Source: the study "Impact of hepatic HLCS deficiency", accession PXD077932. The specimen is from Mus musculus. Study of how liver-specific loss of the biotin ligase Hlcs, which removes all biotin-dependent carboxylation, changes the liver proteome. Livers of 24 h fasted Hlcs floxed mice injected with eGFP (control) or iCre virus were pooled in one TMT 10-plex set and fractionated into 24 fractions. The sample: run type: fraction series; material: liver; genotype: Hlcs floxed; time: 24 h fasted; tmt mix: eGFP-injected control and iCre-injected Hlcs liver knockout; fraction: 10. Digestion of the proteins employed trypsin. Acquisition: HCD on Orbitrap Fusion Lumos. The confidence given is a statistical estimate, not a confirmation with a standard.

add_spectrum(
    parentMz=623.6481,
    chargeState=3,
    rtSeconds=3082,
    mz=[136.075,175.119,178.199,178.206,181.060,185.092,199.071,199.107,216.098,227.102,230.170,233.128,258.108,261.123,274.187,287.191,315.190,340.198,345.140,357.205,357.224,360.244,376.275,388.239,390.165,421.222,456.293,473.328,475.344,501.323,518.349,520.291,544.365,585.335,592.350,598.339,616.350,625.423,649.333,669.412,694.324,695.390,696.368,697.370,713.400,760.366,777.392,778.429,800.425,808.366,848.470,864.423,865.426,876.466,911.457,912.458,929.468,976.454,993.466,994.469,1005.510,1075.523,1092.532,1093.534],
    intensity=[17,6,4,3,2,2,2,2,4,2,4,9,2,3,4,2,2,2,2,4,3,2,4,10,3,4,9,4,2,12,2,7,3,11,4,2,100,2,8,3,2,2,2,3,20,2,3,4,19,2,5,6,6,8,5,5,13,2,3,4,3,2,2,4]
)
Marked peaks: 136.075 Imm-Y, 175.119 y1, 216.098 internal-SQ, 230.170 cleaved tag, 233.128 internal-PY-CO, 258.108 internal-QE, 261.123 internal-PY, 274.187 y2, 287.191 b1, 345.140 internal-ESQ, 357.224 y3-CH4SO, 360.244 a2, 388.239 b2, 390.165 internal-PYE, 421.222 y3, 456.293 y4-CH4SO, 473.328 a3, 501.323 b3, 520.291 y4, 585.335 y5-CH4SO, 598.339 b4-H2O, 616.350 b4, 649.333 y5, 695.390 b5-H2O, 713.400 b5, 760.366 y6-NH3, 777.392 y6, 800.425 y7-CH4SO, 848.470 a6, 864.423 y7, 865.426 y7 M+1, 876.466 b6, 929.468 y8-CH4SO, 993.466 y8, 1005.510 b7, 1092.532 b8
Proposed sequence: (tmt)-GTLDPYESQEVM(ox)VR 99%
Bonds covered: 13 of 13
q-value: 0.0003
Taxon: Mus musculus
Measured neutral mass: 1867.922 Da